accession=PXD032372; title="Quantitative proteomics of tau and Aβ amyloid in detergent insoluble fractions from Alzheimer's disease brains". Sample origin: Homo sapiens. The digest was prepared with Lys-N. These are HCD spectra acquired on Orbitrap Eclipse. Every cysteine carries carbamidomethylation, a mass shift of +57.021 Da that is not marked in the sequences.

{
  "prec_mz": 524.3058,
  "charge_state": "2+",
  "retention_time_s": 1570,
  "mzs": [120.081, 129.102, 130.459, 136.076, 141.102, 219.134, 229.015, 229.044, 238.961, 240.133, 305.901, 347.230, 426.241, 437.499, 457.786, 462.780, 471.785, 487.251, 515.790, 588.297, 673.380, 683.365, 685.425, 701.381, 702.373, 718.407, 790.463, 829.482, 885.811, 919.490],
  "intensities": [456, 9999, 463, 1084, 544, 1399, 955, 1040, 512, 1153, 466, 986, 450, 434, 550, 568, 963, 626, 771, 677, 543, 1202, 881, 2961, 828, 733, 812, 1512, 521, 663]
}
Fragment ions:
219.134,y2
347.230,y3
790.463,y8
487.251,b5
588.297,b6
701.381,b7
829.482,b8
471.785,b9^2+
240.133,b2-18
683.365,b7-18
462.780,b9-18^2+
515.790,precursor-17^2+
Rank 1: KETGATIKLS (prob. 0.99)
Chemical formula: C45H82N12O16 | Theoretical neutral mass: 1046.5972 Da | Share of listed intensity explained: 39% | Bonds covered: 6 of 9